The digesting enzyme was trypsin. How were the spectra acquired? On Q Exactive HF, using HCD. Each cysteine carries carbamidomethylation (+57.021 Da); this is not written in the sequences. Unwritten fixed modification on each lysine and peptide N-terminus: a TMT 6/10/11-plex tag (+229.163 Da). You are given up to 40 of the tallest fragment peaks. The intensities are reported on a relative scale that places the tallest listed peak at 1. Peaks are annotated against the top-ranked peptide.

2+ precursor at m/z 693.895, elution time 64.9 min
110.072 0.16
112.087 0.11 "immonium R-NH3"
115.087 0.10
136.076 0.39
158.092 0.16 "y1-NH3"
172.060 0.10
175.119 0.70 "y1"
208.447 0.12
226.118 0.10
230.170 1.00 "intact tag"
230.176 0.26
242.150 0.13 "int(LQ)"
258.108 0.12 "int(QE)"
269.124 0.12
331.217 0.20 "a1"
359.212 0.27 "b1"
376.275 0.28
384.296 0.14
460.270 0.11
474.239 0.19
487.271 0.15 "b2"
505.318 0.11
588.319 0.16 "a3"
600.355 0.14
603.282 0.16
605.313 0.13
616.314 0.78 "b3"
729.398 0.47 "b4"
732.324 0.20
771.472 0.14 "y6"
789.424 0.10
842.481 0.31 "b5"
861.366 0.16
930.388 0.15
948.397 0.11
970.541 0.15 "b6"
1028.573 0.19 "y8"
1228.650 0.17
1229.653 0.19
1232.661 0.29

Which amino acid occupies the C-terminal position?
Arginine, R.

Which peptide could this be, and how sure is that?
EQEILQLER, 99%

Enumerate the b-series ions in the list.
b1, b2, b3, b4, b5 and b6.

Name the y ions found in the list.
y1, y6 and y8.